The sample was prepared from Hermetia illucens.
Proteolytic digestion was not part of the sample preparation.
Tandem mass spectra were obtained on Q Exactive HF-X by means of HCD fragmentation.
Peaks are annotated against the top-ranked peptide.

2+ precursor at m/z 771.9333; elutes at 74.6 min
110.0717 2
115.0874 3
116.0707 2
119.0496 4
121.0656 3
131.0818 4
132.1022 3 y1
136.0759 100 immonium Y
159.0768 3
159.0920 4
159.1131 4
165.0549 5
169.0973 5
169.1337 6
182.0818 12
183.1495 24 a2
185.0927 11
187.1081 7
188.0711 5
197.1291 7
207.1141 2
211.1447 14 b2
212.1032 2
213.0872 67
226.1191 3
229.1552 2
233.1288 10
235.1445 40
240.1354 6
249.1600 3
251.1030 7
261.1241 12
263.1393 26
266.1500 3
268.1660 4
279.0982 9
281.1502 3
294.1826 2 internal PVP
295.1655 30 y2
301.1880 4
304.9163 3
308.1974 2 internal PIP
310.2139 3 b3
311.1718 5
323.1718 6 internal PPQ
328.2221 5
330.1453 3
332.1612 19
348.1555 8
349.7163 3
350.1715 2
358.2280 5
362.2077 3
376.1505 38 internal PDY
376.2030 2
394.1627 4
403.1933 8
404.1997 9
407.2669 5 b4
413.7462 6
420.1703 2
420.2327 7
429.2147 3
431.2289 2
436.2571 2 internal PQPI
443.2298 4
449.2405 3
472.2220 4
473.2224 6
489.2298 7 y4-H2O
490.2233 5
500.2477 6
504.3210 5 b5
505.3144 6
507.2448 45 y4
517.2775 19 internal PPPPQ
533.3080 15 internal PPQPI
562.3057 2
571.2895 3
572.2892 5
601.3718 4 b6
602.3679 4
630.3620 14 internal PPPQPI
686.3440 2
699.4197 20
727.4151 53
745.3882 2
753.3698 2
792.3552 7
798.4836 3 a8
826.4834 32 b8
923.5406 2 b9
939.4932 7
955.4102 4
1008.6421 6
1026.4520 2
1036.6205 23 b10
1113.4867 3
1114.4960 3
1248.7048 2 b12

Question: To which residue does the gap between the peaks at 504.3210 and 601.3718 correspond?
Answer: Gap: 97.0508 | Match: proline (P) | Residue mass: 97.0528

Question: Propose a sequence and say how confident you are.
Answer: {"LPVPPPPQPIPDYI": 0.99}